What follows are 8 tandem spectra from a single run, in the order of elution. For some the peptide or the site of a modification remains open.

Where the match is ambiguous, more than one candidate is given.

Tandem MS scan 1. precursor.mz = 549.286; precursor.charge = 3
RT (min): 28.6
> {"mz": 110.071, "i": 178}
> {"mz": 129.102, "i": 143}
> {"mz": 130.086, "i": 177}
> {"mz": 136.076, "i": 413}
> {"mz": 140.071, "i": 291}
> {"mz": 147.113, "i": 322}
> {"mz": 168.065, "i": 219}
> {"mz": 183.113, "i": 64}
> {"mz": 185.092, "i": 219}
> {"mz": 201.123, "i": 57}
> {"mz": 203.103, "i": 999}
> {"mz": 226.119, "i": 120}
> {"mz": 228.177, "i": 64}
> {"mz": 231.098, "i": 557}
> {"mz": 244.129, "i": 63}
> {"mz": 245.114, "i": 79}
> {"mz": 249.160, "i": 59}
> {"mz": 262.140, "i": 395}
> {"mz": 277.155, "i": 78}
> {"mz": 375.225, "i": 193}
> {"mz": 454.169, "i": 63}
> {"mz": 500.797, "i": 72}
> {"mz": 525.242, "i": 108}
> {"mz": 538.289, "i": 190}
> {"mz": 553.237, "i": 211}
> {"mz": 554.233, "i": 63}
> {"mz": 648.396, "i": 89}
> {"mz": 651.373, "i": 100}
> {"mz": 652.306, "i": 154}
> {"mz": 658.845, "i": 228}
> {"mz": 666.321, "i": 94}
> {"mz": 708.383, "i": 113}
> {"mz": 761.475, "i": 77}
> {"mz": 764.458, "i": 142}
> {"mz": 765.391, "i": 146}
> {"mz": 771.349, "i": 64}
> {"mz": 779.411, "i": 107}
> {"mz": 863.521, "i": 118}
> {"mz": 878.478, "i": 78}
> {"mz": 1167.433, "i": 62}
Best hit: TEVSNN(+0.98)HVLIYLDK (50%); TEVSN(+0.98)NHVLIYLDK (45%)
Positional isomers that this scan does not fully resolve.
Protein match: Alpha-2-macroglobulin (A2M, Q7SIH1)
Peak assignments for the first candidate: 110.071 [H immonium], 129.102 [y1-H2O], 130.086 [y1-NH3], 136.076 [Y immonium], 147.113 [y1], 203.103 [a2], 231.098 [b2], 244.129 [y2-H2O], 245.114 [y2-NH3], 249.160 [int. IY-CO], 262.140 [y2], 277.155 [int. IY], 375.225 [y3], 454.169 [int. SNN(+0.98)H], 500.797 [y8^2], 538.289 [y4], 651.373 [y5], 658.845 [y11^2], 708.383 [y12^2], 764.458 [y6], 863.521 [y7]

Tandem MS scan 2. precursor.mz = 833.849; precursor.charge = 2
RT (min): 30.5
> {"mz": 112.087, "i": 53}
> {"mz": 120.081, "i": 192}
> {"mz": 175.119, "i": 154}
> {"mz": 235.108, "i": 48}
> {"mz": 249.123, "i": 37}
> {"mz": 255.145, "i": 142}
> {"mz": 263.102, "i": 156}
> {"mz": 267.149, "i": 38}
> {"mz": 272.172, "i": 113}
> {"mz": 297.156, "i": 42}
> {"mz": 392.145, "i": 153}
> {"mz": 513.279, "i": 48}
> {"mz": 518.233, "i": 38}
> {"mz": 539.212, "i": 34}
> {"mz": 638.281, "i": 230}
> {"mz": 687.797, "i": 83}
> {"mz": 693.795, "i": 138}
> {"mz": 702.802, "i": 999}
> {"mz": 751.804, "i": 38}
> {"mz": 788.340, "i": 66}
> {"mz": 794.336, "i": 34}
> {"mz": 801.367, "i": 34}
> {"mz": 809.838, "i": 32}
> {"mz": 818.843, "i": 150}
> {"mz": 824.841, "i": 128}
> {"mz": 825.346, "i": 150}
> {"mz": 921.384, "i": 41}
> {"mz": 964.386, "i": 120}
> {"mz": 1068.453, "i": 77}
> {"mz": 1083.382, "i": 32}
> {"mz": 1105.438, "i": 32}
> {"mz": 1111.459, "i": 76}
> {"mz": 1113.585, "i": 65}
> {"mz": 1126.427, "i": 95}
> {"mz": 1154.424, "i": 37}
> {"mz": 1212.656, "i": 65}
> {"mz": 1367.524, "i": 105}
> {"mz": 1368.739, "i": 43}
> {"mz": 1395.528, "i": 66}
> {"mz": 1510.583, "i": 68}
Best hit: no peptide assigned

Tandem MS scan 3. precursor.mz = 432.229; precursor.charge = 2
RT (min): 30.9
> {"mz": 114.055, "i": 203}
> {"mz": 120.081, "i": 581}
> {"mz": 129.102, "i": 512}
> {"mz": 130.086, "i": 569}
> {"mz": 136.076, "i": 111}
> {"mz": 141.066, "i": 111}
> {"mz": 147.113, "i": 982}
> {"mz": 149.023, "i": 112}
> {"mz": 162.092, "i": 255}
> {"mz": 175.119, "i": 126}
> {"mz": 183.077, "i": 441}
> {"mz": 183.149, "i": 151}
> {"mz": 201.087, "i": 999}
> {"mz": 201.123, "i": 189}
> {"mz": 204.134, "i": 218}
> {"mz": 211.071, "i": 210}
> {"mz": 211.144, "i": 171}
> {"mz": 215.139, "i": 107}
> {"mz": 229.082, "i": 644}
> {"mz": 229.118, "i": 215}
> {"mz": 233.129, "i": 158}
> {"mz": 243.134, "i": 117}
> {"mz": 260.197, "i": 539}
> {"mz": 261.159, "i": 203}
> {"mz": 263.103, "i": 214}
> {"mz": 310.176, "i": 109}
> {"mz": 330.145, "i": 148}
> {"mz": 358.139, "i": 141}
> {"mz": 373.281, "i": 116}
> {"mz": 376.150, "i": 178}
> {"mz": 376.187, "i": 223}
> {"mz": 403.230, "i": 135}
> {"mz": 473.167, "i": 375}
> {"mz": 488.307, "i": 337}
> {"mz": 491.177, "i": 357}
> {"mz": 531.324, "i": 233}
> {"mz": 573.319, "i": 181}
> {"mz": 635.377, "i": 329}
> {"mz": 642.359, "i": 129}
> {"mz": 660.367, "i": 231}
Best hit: (+26.02)-DSFDIIK (90%)
PTMs: an acetaldehyde adduct on the N-terminus
Backbone bonds with an ion: 5 of 6
Protein match: Fibulin-1 (FBLN1, P23142)
Peak assignments: 114.055 [a1], 120.081 [F immonium], 129.102 [y1-H2O], 130.086 [y1-NH3], 147.113 [y1], 201.087 [a2], 201.123 [int. DI-CO], 211.071 [b2-H2O], 229.082 [b2], 229.118 [int. DI], 260.197 [y2], 263.103 [int. FD], 358.139 [b3-H2O], 373.281 [y3], 376.150 [b3], 376.187 [int. FDI], 473.167 [b4-H2O], 488.307 [y4], 491.177 [b4], 635.377 [y5]

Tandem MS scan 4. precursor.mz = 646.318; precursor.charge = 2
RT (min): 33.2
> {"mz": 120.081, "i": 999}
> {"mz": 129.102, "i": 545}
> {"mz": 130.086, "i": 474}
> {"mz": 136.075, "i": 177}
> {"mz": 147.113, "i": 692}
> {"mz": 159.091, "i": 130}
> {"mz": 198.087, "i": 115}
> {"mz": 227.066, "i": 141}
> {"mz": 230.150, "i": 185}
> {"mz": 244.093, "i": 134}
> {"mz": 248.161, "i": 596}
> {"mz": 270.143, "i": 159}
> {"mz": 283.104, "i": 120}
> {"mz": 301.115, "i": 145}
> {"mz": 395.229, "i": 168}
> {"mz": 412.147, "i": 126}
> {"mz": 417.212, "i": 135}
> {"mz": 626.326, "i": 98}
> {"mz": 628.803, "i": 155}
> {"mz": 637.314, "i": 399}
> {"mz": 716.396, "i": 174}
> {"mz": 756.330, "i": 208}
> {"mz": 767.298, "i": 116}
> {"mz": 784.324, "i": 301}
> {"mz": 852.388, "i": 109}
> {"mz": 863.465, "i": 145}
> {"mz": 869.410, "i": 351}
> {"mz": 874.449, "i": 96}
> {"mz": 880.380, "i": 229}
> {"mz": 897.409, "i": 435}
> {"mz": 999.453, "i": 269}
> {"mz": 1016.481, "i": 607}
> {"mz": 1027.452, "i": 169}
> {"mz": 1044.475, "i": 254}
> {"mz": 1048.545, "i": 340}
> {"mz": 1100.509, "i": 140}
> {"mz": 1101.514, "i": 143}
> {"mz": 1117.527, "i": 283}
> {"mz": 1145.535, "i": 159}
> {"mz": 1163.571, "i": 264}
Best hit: no confident match

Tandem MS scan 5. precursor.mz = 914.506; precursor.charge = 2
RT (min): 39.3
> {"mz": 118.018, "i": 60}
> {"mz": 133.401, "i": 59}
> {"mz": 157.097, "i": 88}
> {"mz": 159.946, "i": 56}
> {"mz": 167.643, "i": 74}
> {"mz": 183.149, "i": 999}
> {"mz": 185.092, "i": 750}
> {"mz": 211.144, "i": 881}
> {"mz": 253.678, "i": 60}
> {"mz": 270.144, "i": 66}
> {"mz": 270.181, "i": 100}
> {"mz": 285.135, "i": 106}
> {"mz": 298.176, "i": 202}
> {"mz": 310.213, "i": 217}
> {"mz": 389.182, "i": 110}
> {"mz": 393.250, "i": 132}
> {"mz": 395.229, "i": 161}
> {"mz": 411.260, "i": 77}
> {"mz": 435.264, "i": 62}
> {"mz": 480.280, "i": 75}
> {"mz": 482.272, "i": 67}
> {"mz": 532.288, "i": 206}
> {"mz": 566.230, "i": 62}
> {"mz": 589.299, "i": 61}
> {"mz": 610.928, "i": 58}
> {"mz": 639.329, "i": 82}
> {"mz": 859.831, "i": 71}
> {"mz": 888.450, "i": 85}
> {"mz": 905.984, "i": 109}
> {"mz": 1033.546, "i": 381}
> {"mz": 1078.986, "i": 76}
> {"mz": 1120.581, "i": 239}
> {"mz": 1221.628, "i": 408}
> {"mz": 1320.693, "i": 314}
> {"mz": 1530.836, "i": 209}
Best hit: (+26.02)-TGIPIVTSPYQIHFTK (60%); something unlisted (40%)
Peak assignments: 157.097 [a2], 183.149 [int. IP-CO], 185.092 [b2], 211.144 [int. IP], 270.181 [a3], 285.135 [int. HF], 298.176 [b3], 310.213 [int. PIV], 389.182 [int. PYQ], 395.229 [b4], 411.260 [int. PIVT], 532.288 [y4], 639.329 [int. PYQIH], 905.984 [parent-NH3^2], 1033.546 [y8], 1120.581 [y9], 1221.628 [y10], 1320.693 [y11], 1530.836 [y13]

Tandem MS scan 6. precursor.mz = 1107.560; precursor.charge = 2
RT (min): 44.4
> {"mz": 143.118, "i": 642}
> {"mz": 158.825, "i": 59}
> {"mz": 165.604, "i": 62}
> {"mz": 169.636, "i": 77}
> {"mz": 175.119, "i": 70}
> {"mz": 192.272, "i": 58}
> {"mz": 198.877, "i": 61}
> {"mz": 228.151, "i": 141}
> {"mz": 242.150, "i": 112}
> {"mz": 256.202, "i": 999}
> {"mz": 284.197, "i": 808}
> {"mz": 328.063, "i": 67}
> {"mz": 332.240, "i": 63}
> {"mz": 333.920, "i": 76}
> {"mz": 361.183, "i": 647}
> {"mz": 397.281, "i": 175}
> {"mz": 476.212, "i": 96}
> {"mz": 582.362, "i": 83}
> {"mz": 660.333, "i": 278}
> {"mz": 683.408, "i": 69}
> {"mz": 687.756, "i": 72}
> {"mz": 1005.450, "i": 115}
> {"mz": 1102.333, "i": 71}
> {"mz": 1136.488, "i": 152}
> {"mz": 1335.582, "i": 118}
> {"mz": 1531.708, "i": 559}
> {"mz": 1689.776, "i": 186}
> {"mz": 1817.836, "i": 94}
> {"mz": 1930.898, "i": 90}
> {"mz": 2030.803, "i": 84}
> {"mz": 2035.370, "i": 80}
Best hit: (+57.02)-ILLQGTPVAQMTEDAIDGER (70%); something unlisted (30%)
Peak assignments: 143.118 [a1], 175.119 [y1], 242.150 [int. LQ], 256.202 [a2], 284.197 [b2], 361.183 [y3], 397.281 [b3], 476.212 [y4], 582.362 [b5], 660.333 [y6], 683.408 [b6], 1005.450 [y9], 1136.488 [y10], 1335.582 [y12], 1531.708 [y14], 1689.776 [y16], 1817.836 [y17]

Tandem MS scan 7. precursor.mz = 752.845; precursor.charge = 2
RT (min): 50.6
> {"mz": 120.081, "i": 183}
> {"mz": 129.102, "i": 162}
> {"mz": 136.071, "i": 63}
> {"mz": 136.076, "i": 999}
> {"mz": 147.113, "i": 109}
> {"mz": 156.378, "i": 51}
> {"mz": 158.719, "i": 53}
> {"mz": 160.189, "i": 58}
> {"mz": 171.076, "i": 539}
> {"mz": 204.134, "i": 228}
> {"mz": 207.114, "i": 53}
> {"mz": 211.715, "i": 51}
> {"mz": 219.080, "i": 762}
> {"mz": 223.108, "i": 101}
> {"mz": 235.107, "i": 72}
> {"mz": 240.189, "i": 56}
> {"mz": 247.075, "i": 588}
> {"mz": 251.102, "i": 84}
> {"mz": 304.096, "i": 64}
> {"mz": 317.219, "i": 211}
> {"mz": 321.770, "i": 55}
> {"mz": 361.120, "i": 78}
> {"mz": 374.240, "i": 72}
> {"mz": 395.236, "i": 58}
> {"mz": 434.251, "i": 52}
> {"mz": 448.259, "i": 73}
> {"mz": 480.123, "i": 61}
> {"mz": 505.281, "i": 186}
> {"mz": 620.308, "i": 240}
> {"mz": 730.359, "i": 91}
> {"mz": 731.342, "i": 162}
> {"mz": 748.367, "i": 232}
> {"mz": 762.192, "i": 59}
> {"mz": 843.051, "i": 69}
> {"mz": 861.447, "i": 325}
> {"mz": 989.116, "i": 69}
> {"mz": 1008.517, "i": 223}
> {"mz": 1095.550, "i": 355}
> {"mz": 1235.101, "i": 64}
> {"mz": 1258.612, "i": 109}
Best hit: DMYSFLQD(+57.02)MGLK (40%); DMYSFLQDM(+57.02)GLK (20%); DMYSFLQDMGLK(+57.02) (10%); something unlisted (30%)
Positional isomers that this scan does not fully resolve.
Peak assignments for the first candidate: 120.081 [F immonium], 129.102 [y1-H2O], 136.076 [Y immonium], 147.113 [y1], 207.114 [int. SF-CO], 219.080 [a2], 223.108 [int. YS-CO], 235.107 [int. SF], 247.075 [b2], 251.102 [int. YS], 304.096 [int. D(+57.02)M], 317.219 [y3], 361.120 [int. D(+57.02)MG], 448.259 [y4], 620.308 [y5], 730.359 [y6-H2O], 731.342 [y6-NH3], 748.367 [y6], 861.447 [y7], 1008.517 [y8], 1095.550 [y9], 1258.612 [y10]

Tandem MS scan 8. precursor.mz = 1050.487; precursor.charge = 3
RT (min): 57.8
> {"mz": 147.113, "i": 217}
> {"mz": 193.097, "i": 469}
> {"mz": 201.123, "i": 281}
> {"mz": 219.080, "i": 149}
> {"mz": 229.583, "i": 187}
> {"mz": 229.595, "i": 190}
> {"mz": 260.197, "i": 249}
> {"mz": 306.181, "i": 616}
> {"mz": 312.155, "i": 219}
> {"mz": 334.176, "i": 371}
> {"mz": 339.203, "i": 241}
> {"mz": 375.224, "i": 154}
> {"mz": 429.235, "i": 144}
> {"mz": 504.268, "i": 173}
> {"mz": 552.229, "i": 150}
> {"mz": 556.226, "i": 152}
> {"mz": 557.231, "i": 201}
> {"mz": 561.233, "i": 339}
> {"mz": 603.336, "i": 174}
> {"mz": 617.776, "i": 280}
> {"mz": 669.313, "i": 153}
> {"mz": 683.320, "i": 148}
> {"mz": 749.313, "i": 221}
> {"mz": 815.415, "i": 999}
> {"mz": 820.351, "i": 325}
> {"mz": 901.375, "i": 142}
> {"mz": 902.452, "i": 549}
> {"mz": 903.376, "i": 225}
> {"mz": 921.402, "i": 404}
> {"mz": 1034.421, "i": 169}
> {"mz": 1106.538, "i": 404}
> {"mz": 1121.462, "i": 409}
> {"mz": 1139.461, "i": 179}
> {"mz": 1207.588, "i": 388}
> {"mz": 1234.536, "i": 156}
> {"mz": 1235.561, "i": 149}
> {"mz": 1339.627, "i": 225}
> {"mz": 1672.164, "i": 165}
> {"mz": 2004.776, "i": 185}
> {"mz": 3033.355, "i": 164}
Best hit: (+57.02)-YLGDQDATMSILDISMMTGFSPDVEDLK (65%); something unlisted (35%)
Peak assignments: 147.113 [y1], 193.097 [a1], 201.123 [int. SI], 219.080 [int. MS], 260.197 [y2], 306.181 [a2], 312.155 [int. PDV], 334.176 [b2], 375.224 [y3], 429.235 [int. SILD], 504.268 [y4], 556.226 [int. PDVED], 603.336 [y5], 669.313 [int. PDVEDL], 749.313 [b6], 815.415 [y7], 820.351 [b7], 902.452 [y8], 903.376 [b8-H2O], 921.402 [b8], 1034.421 [b9-H2O], 1106.538 [y10], 1121.462 [b10-H2O], 1139.461 [b10], 1207.588 [y11], 1234.536 [b11-H2O]

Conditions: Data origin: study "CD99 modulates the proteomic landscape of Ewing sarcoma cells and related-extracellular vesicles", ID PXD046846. The biological material was derived from Homo sapiens. The sample: strain: TC-71; material: extracellular vesicles from cell culture medium; health: Ewing sarcoma; medium: IMDM with 10% vesicle-depleted fetal bovine serum; time: 24 h conditioning; extract: RIPA lysate, tryptic digest. The protein sample was treated with trypsin for digestion. The spectra were recorded on Q Exactive.